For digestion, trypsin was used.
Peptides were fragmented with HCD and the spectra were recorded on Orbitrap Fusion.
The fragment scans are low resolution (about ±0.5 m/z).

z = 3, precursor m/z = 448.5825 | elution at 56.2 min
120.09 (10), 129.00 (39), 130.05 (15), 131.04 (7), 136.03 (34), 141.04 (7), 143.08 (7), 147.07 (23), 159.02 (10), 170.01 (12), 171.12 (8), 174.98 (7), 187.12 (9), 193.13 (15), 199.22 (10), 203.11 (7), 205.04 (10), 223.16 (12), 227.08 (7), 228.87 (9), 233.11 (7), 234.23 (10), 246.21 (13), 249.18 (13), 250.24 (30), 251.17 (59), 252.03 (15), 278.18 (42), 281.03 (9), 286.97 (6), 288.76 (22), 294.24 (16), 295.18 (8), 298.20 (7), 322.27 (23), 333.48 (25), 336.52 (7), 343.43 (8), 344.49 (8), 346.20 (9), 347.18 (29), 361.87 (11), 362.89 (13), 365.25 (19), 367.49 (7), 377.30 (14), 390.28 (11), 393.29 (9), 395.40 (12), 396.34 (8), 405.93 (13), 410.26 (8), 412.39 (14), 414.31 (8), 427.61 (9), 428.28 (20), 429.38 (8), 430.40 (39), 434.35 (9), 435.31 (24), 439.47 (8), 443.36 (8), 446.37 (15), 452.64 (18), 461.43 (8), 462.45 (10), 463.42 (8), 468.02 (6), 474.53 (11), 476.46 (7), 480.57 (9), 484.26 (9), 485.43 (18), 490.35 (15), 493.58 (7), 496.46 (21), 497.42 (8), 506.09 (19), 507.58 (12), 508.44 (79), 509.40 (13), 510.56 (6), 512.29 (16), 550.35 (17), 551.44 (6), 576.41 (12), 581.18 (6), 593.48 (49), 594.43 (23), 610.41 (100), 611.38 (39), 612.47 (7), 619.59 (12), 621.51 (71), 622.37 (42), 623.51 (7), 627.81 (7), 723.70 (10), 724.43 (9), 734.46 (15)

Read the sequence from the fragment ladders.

The precursor at m/z 448.5825, charge 3+, has a neutral mass of 1342.726 Da.

Series: y; read from: C-terminus; start: water plus a proton (19.018):
y1 147.07: +128.05 = K/Q
y2 246.21: +99.14 = V
y3 333.48: +87.27 = S
y4 496.46: +162.98 = Y
y5 610.41: +113.95 = N
Mass difference, last y ion to MH+: 733.32 = unidentified residues

Reading the b ions from the N-terminus, with a proton (1.007) as the start:
b2 251.17: +250.16 = perhaps H + L/I, or S + Y (order unknown)
b3 322.27: +71.10 = A
b4 393.29: +71.02 = A
b5 508.44: +115.15 = D
b6 621.51: +113.07 = L/I
b7 734.46: +112.95 = L/I

That gives <250.16>AADLLNYSV(K/Q); these steps do not settle the rest. Read L as L or I.

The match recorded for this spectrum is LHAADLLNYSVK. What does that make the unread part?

LH weighs 250.143, for the gap of 250.16.
Total: 1342.725 Da calculated, 1342.726 Da from the precursor.

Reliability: 0.99
Ions assigned: 147.07 (y1); 246.21 (y2); 333.48 (y3); 496.46 (y4); 610.41 (y5); 476.46 (y8 2+); 251.17 (b2); 322.27 (b3); 393.29 (b4); 508.44 (b5); 621.51 (b6); 734.46 (b7); 136.03 (Y immonium); 497.42 (y4 13C); 509.40 (b5 13C); 611.38 (y5 13C)